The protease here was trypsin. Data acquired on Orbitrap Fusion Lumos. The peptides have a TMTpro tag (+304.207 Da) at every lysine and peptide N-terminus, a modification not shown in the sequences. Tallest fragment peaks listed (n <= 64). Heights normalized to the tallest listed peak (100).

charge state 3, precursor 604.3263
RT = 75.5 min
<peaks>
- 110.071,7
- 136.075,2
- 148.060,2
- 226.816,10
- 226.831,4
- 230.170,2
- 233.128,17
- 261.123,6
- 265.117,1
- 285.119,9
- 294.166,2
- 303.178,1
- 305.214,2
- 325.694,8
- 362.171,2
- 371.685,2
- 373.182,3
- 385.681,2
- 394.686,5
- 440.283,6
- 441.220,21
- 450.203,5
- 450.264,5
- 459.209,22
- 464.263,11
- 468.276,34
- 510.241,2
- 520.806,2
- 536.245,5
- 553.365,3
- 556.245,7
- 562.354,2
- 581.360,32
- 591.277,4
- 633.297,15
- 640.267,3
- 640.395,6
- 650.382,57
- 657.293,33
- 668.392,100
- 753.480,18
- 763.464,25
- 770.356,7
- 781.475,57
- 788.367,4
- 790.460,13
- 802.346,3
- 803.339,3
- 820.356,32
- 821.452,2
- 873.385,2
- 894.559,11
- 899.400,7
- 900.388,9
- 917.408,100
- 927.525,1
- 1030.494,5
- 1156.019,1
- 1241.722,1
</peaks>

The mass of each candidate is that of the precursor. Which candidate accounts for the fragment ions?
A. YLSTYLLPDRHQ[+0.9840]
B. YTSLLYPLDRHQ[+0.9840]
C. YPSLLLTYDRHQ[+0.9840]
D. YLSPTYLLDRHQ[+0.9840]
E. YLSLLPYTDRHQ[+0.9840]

E, that is, YLSLLPYTDRHQ[+0.9840]. Per candidate, the matched b and y ions number 7 for A, 5 for B, 6 for C, 7 for D and 14 for E.

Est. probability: 99%
Annotation: 148.060 (y1 +Q[+0.9840]); 285.119 (y2 +H); 441.220 (y3 +R); 556.245 (y4 +D); 657.293 (y5 +T); 820.356 (y6 +Y); 917.408 (y7 +P); 459.209 (y7^2); 1030.494 (y8 +L); 468.276 (b1 +Y); 581.360 (b2 +L); 668.392 (b3 +S); 781.475 (b4 +L); 894.559 (b5 +L); 640.267 (y5-NH3); 802.346 (y6-H2O); 899.400 (y7-H2O); 900.388 (y7-NH3); 450.203 (y7-H2O^2); 650.382 (b3-H2O); 763.464 (b4-H2O); 440.283 (a1); 553.365 (a2); 640.395 (a3); 753.480 (a4); 233.128 (PY-CO internal); 261.123 (PY internal); 265.117 (YT internal); 294.166 (RH internal); 362.171 (PYT internal); 373.182 (TDR internal); 510.241 (TDRH internal); 536.245 (YTDR internal); 633.297 (PYTDR internal); 770.356 (PYTDRH internal); 110.071 (H immonium); 136.075 (Y immonium); 305.214 (cleaved tag)